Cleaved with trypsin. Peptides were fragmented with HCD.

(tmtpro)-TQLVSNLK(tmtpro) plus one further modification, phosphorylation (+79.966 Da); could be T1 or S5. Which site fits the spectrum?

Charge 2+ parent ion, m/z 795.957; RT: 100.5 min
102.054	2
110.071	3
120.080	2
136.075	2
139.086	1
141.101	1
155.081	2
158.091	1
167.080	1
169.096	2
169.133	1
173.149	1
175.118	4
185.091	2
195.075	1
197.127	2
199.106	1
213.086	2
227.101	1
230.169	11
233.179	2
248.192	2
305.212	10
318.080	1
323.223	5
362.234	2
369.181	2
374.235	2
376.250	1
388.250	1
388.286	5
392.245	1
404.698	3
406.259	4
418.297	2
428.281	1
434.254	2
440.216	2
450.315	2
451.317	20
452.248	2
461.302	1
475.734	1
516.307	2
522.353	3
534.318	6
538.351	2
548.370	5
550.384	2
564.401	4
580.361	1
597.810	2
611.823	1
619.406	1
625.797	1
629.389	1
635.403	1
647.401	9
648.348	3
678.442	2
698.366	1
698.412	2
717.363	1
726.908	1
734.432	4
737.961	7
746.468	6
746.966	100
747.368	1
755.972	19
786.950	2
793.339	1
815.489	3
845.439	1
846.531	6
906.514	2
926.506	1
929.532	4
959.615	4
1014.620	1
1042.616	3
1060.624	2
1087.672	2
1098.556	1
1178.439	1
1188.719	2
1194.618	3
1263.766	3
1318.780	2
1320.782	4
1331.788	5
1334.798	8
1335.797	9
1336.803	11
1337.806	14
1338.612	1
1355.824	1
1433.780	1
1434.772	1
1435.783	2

Site: S5. Peptide: (tmtpro)-TQLVS(ph)NLK(tmtpro). Fits S5, not T1: b(2) at 534.318, b(3) at 647.401 and b(4) at 746.468.

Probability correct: 0.99
Explained peaks: 305.212: tag ion, 374.235: y(4)-H3PO4 2+, 406.259: b(1), 451.317: y(1), 516.307: b(2)-H2O, 534.318: b(2), 564.401: y(2), 619.406: a(3), 629.389: b(3)-H2O, 647.401: b(3), 678.442: y(3), 746.468: b(4), 746.966: p-H3PO4 2+, 786.950: p-H2O 2+, 815.489: b(5)-H3PO4, 845.439: y(4), 846.531: y(5)-H3PO4, 926.506: y(5)-H2O, 929.532: b(6)-H3PO4, 959.615: y(6)-H3PO4, 1042.616: b(7)-H3PO4, 1087.672: y(7)-H3PO4